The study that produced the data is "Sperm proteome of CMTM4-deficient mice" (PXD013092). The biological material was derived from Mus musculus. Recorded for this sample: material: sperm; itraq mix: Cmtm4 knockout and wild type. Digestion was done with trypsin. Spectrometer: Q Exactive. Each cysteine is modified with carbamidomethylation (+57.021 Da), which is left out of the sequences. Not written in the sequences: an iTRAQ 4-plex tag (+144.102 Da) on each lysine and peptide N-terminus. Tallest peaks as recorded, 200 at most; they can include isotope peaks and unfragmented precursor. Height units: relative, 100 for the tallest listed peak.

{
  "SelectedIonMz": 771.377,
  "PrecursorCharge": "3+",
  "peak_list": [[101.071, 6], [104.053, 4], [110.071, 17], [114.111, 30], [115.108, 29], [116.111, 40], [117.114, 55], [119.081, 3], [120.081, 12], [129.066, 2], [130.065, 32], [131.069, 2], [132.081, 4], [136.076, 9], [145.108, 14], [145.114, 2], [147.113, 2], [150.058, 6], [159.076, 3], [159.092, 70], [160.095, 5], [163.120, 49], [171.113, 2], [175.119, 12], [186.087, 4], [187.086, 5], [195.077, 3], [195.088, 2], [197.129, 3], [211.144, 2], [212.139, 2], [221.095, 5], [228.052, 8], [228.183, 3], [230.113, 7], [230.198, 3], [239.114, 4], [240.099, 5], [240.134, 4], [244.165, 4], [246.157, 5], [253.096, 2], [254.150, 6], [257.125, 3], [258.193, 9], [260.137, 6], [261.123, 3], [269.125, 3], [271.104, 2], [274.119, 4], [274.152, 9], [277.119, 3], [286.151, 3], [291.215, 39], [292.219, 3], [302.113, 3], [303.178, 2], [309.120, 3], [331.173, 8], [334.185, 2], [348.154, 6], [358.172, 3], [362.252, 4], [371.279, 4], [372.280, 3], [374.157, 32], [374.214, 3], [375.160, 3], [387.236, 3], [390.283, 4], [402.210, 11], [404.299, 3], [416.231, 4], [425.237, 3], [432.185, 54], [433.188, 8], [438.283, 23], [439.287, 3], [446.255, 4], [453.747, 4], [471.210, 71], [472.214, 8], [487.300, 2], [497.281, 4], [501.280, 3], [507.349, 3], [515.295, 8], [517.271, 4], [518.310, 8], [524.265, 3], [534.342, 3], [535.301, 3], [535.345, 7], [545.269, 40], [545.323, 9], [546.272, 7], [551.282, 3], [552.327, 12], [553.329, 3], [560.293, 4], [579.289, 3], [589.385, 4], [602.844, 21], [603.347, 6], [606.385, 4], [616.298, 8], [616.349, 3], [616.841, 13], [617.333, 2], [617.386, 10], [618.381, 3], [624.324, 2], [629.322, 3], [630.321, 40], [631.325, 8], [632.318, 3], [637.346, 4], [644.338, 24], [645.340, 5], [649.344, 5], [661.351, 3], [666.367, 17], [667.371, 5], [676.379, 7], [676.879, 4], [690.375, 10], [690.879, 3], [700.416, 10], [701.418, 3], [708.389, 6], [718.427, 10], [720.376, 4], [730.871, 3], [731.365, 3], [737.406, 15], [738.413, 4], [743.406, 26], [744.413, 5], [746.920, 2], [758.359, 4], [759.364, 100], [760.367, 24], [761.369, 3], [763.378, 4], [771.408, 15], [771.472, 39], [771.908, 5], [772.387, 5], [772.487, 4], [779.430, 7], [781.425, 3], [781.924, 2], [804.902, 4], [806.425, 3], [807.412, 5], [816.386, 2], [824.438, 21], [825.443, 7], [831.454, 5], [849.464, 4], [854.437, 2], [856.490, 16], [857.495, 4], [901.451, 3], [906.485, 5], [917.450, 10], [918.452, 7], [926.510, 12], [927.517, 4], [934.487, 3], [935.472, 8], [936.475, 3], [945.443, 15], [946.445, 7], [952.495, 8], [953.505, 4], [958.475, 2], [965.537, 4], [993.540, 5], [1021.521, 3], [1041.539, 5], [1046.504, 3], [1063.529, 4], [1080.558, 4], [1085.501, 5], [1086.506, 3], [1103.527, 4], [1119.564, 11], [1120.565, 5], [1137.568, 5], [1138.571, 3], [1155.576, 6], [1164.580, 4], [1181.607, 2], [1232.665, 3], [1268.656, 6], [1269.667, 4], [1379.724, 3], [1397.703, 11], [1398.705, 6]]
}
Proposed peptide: DGDLVDWWTQQSANNFK
Confidence in the match: 0.99
Modified residues: only the fixed ones
Chemical formula: C98[13C]6H150N26[15N]2O32
Calculated monoisotopic mass: 2311.1113 Da
Share of listed intensity explained: 44%
Bond coverage: 15 of 16
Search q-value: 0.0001
Source protein: Neprilysin (Mme, Q61391)
Protein positions: 600-616
Observed mass: 2311.109 Da
Order not fixed by the main ion series: G2-D3
What each peak is:
101.071  immonium Q
114.111  reporter ion
115.108  reporter ion
116.111  reporter ion
117.114  reporter ion
120.081  immonium F
145.108  whole tag
159.092  immonium W
160.095  immonium W 13C
260.137  b1
291.215  y1
292.219  y1 13C
358.172  int TQQ
432.185  b3
433.188  b3 13C
438.283  y2
439.287  y2 13C
517.271  a4
535.301  y3-17
545.269  b4
546.272  b4 13C
552.327  y3
553.329  y3 13C
644.338  b5
645.340  b5 13C
649.344  y4-17
666.367  y4
667.371  y4 13C
720.376  y5-17
731.365  a6
737.406  y5
738.413  y5 13C
759.364  b6
760.367  b6 13C
761.369  b6 13C2
806.425  y6-18
807.412  y6-17
824.438  y6
825.443  y6 13C
917.450  a7
918.452  a7 13C
934.487  y7-18
935.472  y7-17
936.475  y7-17 13C
945.443  b7
946.445  b7 13C
952.495  y7
953.505  y7 13C
1063.529  y8-17
1080.558  y8
1164.580  y9-17
1181.607  y9